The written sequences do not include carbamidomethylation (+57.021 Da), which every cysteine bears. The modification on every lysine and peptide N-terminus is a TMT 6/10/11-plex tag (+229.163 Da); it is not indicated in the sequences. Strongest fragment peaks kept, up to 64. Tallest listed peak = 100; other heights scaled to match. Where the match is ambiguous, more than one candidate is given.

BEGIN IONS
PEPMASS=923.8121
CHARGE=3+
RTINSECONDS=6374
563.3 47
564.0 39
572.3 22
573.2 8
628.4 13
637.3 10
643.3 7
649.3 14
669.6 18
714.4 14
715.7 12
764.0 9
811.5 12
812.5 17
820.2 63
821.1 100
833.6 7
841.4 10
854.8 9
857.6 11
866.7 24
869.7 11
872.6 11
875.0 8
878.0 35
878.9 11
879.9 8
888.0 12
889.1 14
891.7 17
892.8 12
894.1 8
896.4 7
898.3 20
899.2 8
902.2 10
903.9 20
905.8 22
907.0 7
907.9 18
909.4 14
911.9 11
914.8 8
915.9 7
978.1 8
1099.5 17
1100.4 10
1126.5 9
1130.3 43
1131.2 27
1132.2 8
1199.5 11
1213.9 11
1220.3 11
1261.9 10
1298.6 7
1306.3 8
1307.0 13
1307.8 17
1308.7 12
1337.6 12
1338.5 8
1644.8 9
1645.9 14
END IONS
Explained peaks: 563.3 (y8²⁺) | 1337.6 (y10) | 669.6 (y10²⁺) | 820.2 (y13²⁺) | 878.0 (y14²⁺) | 978.1 (y16²⁺) | 1099.5 (y19²⁺) | 1213.9 (y22²⁺) | 572.3 (b4) | 643.3 (b5) | 714.4 (b6) | 1130.3 (b10) | 1644.8 (b15) | 896.4 (b16²⁺) | 1298.6 (b22²⁺) | 811.5 (y13-H2O²⁺) | 573.2 (b4 iso1) | 1131.2 (b10 iso1) | 1338.5 (y10 iso1)
Peptide matches:
- IGGDAATTVN(deam)NSTPDFGFGGQKR - 0.80
- something else - 0.20
Neutral mass: 2768.414 Da

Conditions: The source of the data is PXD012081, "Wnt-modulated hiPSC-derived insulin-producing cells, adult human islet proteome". Source organism: Homo sapiens. Recorded for this sample: run type: fraction series; material: hiPSC-derived pancreatic endocrine cells and adult pancreatic islets (mixed in TMT pool); extract: basic pH reversed-phase peptide fraction. Protease for the digest: trypsin. The mass spectrometer used was Orbitrap Fusion, with CID as the fragmentation method. Expect fragment mass errors of up to 0.5 m/z.